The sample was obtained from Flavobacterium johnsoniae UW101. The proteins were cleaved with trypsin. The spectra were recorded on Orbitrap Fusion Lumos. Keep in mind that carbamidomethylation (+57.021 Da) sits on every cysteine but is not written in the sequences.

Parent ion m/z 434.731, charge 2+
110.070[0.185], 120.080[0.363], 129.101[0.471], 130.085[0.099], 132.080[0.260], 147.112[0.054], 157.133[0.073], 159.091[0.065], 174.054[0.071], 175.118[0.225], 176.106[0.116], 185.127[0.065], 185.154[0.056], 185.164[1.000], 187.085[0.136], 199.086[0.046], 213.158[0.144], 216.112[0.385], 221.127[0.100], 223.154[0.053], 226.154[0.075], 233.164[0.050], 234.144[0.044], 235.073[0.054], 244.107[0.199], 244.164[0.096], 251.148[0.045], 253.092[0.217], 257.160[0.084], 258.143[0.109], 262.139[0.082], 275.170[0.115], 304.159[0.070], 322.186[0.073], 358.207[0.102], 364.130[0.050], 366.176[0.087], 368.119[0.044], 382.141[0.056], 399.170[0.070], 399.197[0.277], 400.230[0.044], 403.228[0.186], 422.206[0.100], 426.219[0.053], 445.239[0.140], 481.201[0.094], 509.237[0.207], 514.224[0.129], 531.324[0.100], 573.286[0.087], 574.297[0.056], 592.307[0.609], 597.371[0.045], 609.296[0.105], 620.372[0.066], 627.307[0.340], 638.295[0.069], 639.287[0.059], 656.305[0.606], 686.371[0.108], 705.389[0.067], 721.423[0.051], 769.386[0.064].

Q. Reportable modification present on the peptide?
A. Yes: oxidation on M5.

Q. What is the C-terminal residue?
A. Residue: lysine (K).

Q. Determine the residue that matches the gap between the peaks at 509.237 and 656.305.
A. The difference is 147.068, which corresponds to phenylalanine (F), residue mass 147.068.

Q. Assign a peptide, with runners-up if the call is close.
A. VIFSM[Oxidation]QK
Match probability: 0.99
Also possible: none in contention

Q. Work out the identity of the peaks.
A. 120.08: immonium F, 129.10: y1-18, 130.09: y1-17, 147.11: y1, 185.16: a2, 213.16: b2, 257.16: y2-18, 258.14: y2-17, 275.17: y2, 358.21: y3-64, 364.13: FSM[Oxidation]-18 internal, 382.14: FSM[Oxidation] internal, 422.21: y3, 426.22: prec-17^2, 445.24: y4-64, 509.24: y4, 592.31: y5-64, 638.30: y5-18, 639.29: y5-17, 656.31: y5, 705.39: y6-64, 769.39: y6

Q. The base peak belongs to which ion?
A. You are looking at a2 at m/z 185.164, which corresponds to the first 2 residues (VI), charge 1+, minus CO.

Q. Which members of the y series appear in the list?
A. y1, y2, y3, y4, y5 and y6.

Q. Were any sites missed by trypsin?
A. Zero missed sites.